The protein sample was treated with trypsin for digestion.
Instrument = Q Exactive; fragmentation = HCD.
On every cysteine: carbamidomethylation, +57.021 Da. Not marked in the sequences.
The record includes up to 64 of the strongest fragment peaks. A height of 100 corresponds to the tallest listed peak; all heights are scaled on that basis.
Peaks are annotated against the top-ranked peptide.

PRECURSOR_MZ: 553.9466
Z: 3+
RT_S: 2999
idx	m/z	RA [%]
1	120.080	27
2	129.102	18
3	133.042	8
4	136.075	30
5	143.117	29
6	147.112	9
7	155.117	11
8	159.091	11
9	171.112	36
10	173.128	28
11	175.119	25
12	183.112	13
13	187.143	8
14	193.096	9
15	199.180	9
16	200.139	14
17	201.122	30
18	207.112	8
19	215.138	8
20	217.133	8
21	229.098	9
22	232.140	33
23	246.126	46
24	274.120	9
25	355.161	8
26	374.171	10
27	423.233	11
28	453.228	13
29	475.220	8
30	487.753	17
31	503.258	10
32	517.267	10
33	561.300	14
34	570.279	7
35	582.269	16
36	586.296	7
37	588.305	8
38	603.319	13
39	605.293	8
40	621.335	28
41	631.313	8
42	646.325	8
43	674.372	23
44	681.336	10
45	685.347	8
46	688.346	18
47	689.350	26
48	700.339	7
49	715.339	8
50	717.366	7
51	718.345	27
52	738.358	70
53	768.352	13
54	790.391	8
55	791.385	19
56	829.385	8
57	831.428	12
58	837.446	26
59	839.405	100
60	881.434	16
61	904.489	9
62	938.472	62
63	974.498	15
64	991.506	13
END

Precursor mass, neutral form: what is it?
It is 1658.818 Da, since (m/z − 1.00728) × 3 gives that value.

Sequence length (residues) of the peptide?
15 residues long.

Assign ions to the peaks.
175.12 y1 +R, 232.14 y2 +G, 561.30 y5 +TLD, 674.37 y6 +I, 837.45 y7 +Y, 974.50 y8 +H, 487.75 y8++, 274.12 b2 +CL, 685.35 y13-NH3++, 133.04 a1, 246.13 a2, 136.08 Imm-Y

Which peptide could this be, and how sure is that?
CLANGGIHYITLDGR
Chance of being right: 99%

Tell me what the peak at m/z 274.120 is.
m/z 274.120: b2, the first 2 residues (CL), charge 1+.

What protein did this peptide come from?
IgGFc-binding protein (FCGBP, Q9Y6R7), residues 4856 to 4870.

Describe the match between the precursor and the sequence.
We calculate m/z 553.9472, so the error is -1.1 ppm.